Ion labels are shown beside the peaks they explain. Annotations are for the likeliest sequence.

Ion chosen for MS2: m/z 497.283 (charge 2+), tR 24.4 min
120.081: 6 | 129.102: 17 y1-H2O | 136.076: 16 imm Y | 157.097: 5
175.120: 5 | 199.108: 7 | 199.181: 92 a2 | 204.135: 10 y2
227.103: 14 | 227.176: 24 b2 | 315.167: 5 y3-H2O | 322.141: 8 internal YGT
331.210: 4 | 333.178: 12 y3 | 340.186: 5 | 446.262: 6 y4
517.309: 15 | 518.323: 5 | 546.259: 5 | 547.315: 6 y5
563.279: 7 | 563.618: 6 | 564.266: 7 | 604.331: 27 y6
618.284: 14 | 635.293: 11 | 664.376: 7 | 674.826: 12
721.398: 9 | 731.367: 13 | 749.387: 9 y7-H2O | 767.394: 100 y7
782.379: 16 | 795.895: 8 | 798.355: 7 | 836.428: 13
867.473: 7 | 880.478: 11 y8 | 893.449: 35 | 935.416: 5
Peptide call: LIYGTLEGK
Estimated confidence: high
Alternative assignments: -
Share of listed intensity explained: 58%
Bonds covered: 7 of 8
Organism: Cellulophaga lytica
Observed mass: 992.551 Da

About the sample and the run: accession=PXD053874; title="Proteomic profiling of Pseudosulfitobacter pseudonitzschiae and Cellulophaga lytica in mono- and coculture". The study's record names Cellulophaga lytica and Pseudosulfitobacter pseudonitzschiae. The proteins underwent trypsin digestion. The peptide ions were fragmented by HCD; the mass spectrometer was Orbitrap Exploris 480.